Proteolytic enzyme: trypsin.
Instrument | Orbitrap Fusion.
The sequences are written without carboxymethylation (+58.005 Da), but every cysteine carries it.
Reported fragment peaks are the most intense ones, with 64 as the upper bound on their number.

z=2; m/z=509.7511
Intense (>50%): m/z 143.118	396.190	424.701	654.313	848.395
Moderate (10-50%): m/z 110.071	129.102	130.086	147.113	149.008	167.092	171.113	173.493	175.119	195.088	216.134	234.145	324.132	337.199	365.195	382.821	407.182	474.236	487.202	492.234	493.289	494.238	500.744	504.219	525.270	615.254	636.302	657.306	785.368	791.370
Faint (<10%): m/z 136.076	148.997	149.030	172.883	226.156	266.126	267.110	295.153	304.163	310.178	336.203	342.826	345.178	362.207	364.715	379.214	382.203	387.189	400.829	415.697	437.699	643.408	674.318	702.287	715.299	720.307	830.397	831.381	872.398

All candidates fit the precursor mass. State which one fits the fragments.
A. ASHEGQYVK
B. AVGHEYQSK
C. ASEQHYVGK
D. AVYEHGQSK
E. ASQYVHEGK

B, namely AVGHEYQSK. b and y ions that find a matching peak: 3 for A, 16 for B, 3 for C, 10 for D and 3 for E.

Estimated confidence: 99%
Labelled peaks: imm. H 110.071, y(1)-H2O 129.102, y(1)-NH3 130.086, imm. Y 136.076, a(2) 143.118, y(1) 147.113, GH-CO internal 167.092, b(2) 171.113, GH internal 195.088, y(2)-H2O 216.134, y(2) 234.145, HE internal 267.110, GHE internal 324.132, a(4) 337.199, y(3)-NH3 345.178, y(3) 362.207, b(4) 365.195, y(6)-H2O++ 387.189, y(6)++ 396.190, y(7)-H2O++ 415.697, y(7)++ 424.701, y(8)++ 474.236, b(5) 494.238, parent-H2O++ 500.744, y(4) 525.270, y(5)-H2O 636.302, y(5) 654.313, b(6) 657.306, b(7) 785.368, y(6) 791.370, y(7) 848.395, b(8) 872.398